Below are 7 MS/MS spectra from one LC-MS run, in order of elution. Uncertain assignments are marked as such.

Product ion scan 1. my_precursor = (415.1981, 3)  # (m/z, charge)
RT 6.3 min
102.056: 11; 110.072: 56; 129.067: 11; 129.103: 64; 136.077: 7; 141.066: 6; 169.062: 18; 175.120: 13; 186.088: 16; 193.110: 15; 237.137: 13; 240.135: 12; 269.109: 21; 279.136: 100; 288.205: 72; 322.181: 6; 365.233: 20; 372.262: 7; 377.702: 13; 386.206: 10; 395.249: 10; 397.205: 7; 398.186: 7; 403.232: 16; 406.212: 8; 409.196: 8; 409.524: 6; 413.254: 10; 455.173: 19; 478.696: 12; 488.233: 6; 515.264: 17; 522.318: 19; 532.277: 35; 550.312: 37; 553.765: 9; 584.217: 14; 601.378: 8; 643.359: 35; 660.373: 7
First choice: HMGEEKEDIR
Confidence: 99%
Matched intensity: 39%; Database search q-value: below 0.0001; Residues whose order the peaks leave open: G3-E4
Annotated peaks: 102.056 (immonium E) | 110.072 (immonium H) | 175.120 (y1) | 269.109 (b2) | 288.205 (y2) | 386.206 (y3-17) | 403.232 (y3) | 409.196 (parent-18^3) | 409.524 (parent-17^3) | 455.173 (b4) | 478.696 (b8^2) | 532.277 (y4) | 553.765 (y9^2) | 584.217 (b5) | 660.373 (y5)

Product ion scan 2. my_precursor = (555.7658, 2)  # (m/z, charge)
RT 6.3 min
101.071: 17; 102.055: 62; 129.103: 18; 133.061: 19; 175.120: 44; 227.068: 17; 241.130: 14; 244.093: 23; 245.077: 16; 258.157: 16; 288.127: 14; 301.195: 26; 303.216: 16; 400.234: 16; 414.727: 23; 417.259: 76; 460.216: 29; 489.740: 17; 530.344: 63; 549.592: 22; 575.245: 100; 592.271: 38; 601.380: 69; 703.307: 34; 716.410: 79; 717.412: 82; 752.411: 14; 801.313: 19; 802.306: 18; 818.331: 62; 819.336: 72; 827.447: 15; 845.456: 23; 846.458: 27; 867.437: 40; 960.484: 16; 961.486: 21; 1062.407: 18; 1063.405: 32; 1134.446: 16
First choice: DQDASRYAGK
Confidence: 60%
Annotated peaks: 101.071 (immonium Q) | 129.103 (y1-18) | 227.068 (b2-17) | 244.093 (b2) | 489.740 (y9-17^2) | 752.411 (y7) | 818.331 (b7-18) | 819.336 (b7-17) | 867.437 (y8)
Apparently also in the isolation window: TRSDDQDEDAINKR (3+), giving 175.120 (y1) | 258.157 (b2) | 303.216 (y2) | 417.259 (y3) | 460.216 (b4) | 530.344 (y4) | 575.245 (b5) | 601.380 (y5) | 716.410 (y6)

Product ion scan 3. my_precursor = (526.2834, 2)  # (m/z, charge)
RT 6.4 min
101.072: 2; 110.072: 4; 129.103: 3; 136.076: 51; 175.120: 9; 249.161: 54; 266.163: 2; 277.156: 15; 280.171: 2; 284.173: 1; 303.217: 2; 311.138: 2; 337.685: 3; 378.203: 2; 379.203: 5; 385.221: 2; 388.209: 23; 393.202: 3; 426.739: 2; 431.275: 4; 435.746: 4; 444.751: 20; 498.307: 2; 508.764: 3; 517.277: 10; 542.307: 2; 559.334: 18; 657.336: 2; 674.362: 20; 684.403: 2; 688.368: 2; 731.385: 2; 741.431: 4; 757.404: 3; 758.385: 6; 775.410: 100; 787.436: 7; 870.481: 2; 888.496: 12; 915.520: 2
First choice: YLTDQQKR
Confidence: 99%
Matched intensity: 90%; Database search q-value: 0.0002; Residues whose order the peaks leave open: none
Annotated peaks: 101.072 (immonium Q) | 136.076 (immonium Y) | 175.120 (y1) | 249.161 (a2) | 277.156 (b2) | 280.171 (y4^2) | 303.217 (y2) | 337.685 (y5^2) | 378.203 (b3) | 379.203 (y6-18^2) | 385.221 (internal-QQK) | 388.209 (y6^2) | 431.275 (y3) | 435.746 (y7-18^2) | 444.751 (y7^2) | 517.277 (parent-18^2) | 542.307 (y4-17) | 559.334 (y4) | 657.336 (y5-17) | 674.362 (y5) | 757.404 (y6-18) | 758.385 (y6-17) | 775.410 (y6) | 870.481 (y7-18) | 888.496 (y7)

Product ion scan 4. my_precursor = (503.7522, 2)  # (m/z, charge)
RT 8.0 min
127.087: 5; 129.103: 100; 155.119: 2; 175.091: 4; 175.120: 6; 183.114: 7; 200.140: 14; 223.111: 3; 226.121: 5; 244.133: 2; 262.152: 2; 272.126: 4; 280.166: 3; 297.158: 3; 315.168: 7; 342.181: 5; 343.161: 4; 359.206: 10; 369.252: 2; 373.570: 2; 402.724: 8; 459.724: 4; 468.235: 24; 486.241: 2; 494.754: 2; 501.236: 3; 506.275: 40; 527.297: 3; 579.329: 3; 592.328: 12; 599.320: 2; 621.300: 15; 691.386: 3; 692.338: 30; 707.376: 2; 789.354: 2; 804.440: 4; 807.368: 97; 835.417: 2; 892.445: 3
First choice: AKDADFPSR
Confidence: 99%
Matched intensity: 60%; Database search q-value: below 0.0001; Residues whose order the peaks leave open: none
Annotated peaks: 175.120 (y1) | 183.114 (b2-17) | 200.140 (b2) | 244.133 (internal-KD) | 262.152 (y2) | 297.158 (b3-18) | 315.168 (b3) | 342.181 (y3-17) | 359.206 (y3) | 459.724 (y8-17^2) | 468.235 (y8^2) | 494.754 (parent-18^2) | 501.236 (b5) | 506.275 (y4) | 621.300 (y5) | 692.338 (y6) | 789.354 (y7-18) | 807.368 (y7)

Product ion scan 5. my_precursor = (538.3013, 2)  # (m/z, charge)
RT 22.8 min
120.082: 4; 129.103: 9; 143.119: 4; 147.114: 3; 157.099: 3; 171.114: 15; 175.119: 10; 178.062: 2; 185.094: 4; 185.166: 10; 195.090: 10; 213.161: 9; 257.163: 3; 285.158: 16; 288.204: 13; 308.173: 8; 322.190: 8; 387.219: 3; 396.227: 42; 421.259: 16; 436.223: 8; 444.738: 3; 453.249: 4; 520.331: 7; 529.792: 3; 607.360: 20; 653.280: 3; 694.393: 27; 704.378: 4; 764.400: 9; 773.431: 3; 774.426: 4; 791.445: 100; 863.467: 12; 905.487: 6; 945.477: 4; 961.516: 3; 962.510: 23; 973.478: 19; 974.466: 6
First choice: LGNPSSVVFR
Confidence: 99%
Matched intensity: 72%; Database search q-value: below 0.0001; Residues whose order the peaks leave open: none
Annotated peaks: 120.082 (immonium F) | 143.119 (a2) | 157.099 (internal-PS-28) | 171.114 (b2) | 175.119 (y1) | 185.094 (internal-PS) | 257.163 (a3) | 285.158 (b3) | 322.190 (y2) | 387.219 (y7-18^2) | 396.227 (y7^2) | 421.259 (y3) | 444.738 (y8-17^2) | 453.249 (y8^2) | 520.331 (y4) | 529.792 (parent-17^2) | 607.360 (y5) | 694.393 (y6) | 773.431 (y7-18) | 774.426 (y7-17) | 791.445 (y7) | 905.487 (y8) | 945.477 (y9-17) | 962.510 (y9)

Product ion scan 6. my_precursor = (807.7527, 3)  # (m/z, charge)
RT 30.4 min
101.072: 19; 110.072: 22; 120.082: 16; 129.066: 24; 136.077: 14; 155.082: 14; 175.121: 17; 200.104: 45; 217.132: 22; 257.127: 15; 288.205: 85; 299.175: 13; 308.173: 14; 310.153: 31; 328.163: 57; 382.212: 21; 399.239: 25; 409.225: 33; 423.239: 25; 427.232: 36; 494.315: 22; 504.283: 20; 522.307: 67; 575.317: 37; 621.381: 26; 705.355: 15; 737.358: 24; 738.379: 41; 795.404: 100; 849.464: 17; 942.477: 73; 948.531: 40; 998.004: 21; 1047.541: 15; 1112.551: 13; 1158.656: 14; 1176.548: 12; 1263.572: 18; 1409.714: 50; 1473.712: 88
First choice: AGAQVITAHVPLSSM[Oxidation]FGYATDLR
Confidence: 99%
Matched intensity: 91%; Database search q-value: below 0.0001; Residues whose order the peaks leave open: A1-G2, I6-H9, P11-L12, S14-M15, T20-D21
Annotated peaks: 101.072 (a2) | 110.072 (immonium H) | 120.082 (immonium F) | 129.066 (b2) | 136.077 (immonium Y) | 175.121 (y1) | 200.104 (b3) | 257.127 (internal-GAQ) | 288.205 (y2) | 299.175 (internal-AQV) | 308.173 (internal-AHV) | 310.153 (b4-18) | 328.163 (b4) | 399.239 (a5) | 409.225 (b5-18) | 423.239 (internal-ITAH) | 427.232 (b5) | 504.283 (y4) | 522.307 (b6-18) | 575.317 (y5) | 705.355 (y13-64^2) | 737.358 (y13^2) | 738.379 (y6) | 795.404 (y7) | 849.464 (b9) | 942.477 (y8) | 948.531 (b10) | 998.004 (y18^2) | 1047.541 (y19^2) | 1158.656 (b12) | 1176.548 (y10) | 1263.572 (y11) | 1409.714 (y13-64) | 1473.712 (y13)

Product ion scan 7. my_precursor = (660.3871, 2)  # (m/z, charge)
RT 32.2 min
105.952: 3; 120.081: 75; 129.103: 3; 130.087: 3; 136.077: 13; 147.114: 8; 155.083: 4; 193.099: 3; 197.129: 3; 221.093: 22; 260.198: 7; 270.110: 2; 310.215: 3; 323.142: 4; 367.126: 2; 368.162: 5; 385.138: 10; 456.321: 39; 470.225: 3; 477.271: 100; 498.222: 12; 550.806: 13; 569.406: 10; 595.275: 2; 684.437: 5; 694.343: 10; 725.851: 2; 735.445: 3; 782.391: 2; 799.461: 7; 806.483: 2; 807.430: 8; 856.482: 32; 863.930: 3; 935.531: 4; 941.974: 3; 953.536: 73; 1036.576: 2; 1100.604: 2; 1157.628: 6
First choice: LGLTEAGYAILAK
Confidence: 90%
Matched intensity: 7%; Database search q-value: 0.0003; Residues whose order the peaks leave open: L1-L3, G7-A12
Annotated peaks: 129.103 (y1-18) | 130.087 (y1-17) | 136.077 (immonium Y) | 147.114 (y1) | 735.445 (y7) | 806.483 (y8) | 935.531 (y9) | 1036.576 (y10)
Apparently also in the isolation window: YGFPGDDIPVIK (2+), giving 221.093 (b2) | 260.198 (y2) | 368.162 (b3) | 456.321 (y4) | 569.406 (y5) | 684.437 (y6) | 799.461 (y7) | 856.482 (y8) | 953.536 (y9) | 1100.604 (y10) | 1157.628 (y11)

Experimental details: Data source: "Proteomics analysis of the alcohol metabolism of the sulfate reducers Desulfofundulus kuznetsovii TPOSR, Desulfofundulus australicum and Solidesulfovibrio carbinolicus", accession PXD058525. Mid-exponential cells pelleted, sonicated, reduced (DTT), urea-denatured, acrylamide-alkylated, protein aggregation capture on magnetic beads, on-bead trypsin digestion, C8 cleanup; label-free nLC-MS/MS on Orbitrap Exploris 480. Experimental condition: material: cells; genotype: wild type; treatment: electron donor: ethanol; dose: 20 mM; medium: sulfate basal medium with cobalt and vitamin B12; time: mid-exponential phase. Cleavage enzyme: trypsin. The instrument was Orbitrap Exploris 480, and the fragmentation method was HCD.